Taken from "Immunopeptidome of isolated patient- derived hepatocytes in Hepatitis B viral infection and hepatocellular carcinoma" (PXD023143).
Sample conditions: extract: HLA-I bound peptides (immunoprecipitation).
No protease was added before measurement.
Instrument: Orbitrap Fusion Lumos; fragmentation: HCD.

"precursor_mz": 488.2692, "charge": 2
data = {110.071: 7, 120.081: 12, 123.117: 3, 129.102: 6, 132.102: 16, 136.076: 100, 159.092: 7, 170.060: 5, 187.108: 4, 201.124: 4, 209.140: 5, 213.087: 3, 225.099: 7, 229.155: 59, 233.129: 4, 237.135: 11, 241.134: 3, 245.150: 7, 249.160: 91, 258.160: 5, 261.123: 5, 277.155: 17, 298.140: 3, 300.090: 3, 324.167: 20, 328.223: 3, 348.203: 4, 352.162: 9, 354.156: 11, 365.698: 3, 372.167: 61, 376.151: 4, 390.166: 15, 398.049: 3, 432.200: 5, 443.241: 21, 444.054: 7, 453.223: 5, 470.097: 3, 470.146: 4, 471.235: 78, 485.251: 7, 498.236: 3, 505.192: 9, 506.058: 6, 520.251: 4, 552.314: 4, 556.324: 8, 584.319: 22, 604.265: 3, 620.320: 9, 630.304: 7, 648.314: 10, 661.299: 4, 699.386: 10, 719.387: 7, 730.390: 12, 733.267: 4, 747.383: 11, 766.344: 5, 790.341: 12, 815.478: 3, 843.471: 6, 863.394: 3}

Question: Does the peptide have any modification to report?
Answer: No modification to report.

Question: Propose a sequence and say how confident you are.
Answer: YLFSHVPL
ID confidence: 0.99

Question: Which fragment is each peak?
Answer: 132.102: y1, 229.155: y2, 328.223: y3, 552.314: y5, 699.386: y6, 277.155: b2, 648.314: b5, 747.383: b6, 630.304: b5-H2O, 249.160: a2, 620.320: a5, 719.387: a6, 209.140: HV-CO internal, 225.099: SH internal, 237.135: HV internal, 324.167: SHV internal, 354.156: FSH-H2O internal, 372.167: FSH internal, 471.235: FSHV internal, 485.251: LFSH internal, 110.071: immonium H, 120.081: immonium F, 136.076: immonium Y

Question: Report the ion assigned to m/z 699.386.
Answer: m/z 699.386 is assigned as y6, that is, the last 6 residues (FSHVPL), charge 1+.

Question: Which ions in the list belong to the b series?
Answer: b2, b5 and b6.

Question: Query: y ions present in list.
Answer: y1, y2, y3, y5 and y6.

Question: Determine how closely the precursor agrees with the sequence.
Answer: The expected m/z is 488.2686, making the error +1.3 ppm.